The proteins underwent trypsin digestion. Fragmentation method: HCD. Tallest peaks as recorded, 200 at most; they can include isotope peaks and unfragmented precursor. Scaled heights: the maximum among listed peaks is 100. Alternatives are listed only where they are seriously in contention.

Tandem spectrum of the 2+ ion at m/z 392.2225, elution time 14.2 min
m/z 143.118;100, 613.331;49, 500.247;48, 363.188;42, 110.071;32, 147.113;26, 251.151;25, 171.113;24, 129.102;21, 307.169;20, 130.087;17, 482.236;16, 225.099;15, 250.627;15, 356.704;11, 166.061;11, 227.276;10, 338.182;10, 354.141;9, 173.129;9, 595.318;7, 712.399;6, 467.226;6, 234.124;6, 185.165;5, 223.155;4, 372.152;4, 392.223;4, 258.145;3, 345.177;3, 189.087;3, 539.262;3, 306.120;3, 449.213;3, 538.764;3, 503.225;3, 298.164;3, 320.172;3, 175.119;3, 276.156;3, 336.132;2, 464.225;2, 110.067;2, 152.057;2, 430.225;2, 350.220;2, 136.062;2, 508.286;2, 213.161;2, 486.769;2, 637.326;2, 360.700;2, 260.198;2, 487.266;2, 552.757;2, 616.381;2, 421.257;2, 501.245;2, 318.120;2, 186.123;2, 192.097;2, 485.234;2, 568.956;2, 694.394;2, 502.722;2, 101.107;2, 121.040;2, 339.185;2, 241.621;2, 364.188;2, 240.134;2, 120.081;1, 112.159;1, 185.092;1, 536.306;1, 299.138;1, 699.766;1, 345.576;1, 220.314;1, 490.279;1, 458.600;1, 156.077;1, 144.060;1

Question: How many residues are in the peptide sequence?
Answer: A total of 7 residues.

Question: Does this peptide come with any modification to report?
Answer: Negative.

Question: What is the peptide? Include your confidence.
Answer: AVIHSEK
Assignment confidence: 99%
Close rivals: none close

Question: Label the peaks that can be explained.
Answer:
Imm-K 101.107
Imm-H 110.071
y1-18 129.102
y1-17 130.087
a2 143.118
y1 147.113
b2 171.113
internal VI-28 185.165
internal VI 213.161
internal IH-28 223.155
internal HS 225.099
y4-18^2 241.621
y4^2 250.627
internal IH 251.151
y2-18 258.145
y2 276.156
y5-18^2 298.164
y5^2 307.169
internal IHS-18 320.172
internal HSE-18 336.132
internal IHS 338.182
internal IHS 13C 339.185
y3-18 345.177
internal VIH 350.220
internal HSE 354.141
y6^2 356.704
y3 363.188
y3 13C 364.188
parent^2 392.223
b4 421.257
internal IHSE 467.226
y4-18 482.236
b5-18 490.279
y4 500.247
b5 508.286
y5-18 595.318
y5 613.331
b6 637.326
y6-18 694.394
y6 712.399

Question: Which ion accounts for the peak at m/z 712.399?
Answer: m/z 712.399 = y6; the last 6 residues (VIHSEK), charge 1+.

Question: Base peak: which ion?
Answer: The peak at m/z 143.118 is assigned to a2, which represents the first 2 residues (AV), charge 1+, minus CO.